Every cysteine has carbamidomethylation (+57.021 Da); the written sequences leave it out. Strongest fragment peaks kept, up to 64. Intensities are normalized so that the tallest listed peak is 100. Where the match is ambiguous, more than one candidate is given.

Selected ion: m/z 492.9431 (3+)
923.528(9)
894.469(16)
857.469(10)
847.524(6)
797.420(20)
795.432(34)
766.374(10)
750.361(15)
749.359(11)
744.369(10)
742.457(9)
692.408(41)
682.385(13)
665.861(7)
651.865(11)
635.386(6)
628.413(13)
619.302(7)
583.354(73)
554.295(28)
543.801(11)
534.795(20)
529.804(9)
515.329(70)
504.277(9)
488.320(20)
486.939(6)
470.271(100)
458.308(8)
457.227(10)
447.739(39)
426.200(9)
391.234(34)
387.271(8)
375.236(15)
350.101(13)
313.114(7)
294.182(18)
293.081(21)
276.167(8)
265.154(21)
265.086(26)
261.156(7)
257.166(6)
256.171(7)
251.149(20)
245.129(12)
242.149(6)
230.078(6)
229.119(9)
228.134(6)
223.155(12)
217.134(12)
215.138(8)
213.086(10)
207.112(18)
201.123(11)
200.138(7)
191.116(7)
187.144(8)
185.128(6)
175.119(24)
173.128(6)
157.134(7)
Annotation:
y2+ +FK	294.182
y3+ +P	391.234
y4+ +Y	554.295
y5+ +K	682.385
y6+ +D	797.420
y7+ +P	894.469
y7++	447.739
y8++ +L	504.277
b4+	470.271
b5+ +L	583.354
b7+ +PD	795.432
b8+ +K	923.528
b9++ +Y	543.801
b11++ +PF	665.861
b9-H2O++	534.795
prec-H2O+++	486.939
internal DL-CO	201.123
internal PD	213.086
internal PF-CO	217.134
internal DL	229.119
internal PF	245.129
Sequence: VRVDLPDKYPFK (very high, 99%)
Modified residues: none | Molecular formula: C70H109N17O18 | Matched intensity: 47% | Backbone bonds with an ion: 8 of 11 | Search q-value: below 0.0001 | Organism: Cricetulus griseus | Measured neutral mass: 1475.807 Da | Order not shown by the fragments: V1-D4

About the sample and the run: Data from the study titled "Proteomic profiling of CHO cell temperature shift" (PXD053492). Species sampled: Cricetulus griseus. Conditions of this sample: strain: CHO-K1 (monoclonal antibody producing); material: cells; medium: SFM-II; treatment: 37 °C (no shift). The digest was prepared with trypsin. The instrument was Orbitrap Eclipse, and the fragmentation method was HCD.